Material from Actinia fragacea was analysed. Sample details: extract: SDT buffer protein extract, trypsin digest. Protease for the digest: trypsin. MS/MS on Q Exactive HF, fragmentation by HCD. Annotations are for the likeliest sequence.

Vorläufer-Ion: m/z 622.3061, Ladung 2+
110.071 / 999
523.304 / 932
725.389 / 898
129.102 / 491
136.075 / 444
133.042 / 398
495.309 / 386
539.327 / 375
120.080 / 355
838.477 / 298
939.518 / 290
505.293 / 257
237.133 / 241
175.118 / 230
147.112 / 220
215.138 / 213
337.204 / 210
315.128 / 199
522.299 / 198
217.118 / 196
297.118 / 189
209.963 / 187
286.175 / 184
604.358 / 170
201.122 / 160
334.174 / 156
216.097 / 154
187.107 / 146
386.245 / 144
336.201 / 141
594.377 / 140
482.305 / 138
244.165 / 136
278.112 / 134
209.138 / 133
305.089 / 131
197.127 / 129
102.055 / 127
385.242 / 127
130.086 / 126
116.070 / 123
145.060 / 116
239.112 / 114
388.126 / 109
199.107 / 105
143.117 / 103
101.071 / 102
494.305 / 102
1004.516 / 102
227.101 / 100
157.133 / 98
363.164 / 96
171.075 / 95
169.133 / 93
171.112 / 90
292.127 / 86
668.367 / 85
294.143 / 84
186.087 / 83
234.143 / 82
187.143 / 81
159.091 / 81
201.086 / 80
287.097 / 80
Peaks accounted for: imm(E) (102.06), imm(C(cam)) (133.04), b2 (145.06), y1 (175.12), b3 (305.09), b4-H2O (388.13), y4 (482.31), y5-NH3 (522.30), y5 (539.33), y6 (668.37), y7 (725.39), y8 (838.48), y9 (939.52)
Ranked matches:
#1 SGC[+57.0215]TLGEGPPLR, almost certain, 99%
Mods: carbamidomethylation on C3
Elemental formula: C51H86N16O18S
Monoisotopic mass: 1242.6027 Da
Intensity explained: 26%
Bond coverage: 8 of 11
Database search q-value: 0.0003